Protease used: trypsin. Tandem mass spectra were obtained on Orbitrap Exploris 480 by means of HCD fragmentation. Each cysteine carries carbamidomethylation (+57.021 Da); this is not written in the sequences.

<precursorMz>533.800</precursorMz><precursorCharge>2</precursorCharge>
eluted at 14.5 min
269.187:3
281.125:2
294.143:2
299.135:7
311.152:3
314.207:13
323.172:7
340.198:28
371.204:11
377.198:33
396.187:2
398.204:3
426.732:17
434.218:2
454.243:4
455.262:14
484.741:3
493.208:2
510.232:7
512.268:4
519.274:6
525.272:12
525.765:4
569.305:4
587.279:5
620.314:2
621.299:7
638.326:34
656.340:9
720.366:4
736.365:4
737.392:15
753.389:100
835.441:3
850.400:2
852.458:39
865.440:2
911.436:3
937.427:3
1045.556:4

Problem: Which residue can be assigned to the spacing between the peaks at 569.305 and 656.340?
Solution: The match is serine (S): gap 87.035, residue mass 87.032.

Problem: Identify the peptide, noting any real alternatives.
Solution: TIVPSNPNKP [0.99]

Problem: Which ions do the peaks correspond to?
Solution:
455.262 → y4+
569.305 → y5+
656.340 → y6+
753.389 → y7+
377.198 → y7++
852.458 → y8+
426.732 → y8++
314.207 → b3+
340.198 → y3-H2O+
638.326 → y6-H2O+
736.365 → y7-NH3+
281.125 → int. PSN-H2O
299.135 → int. PSN
396.187 → int. PSNP
398.204 → int. VPSN
454.243 → int. NPNK
510.232 → int. PSNPN

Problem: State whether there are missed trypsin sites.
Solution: No site was missed.

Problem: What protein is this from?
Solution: Propionyl-CoA carboxylase beta chain (pccB, Q1DDA0), residues 277 to 286.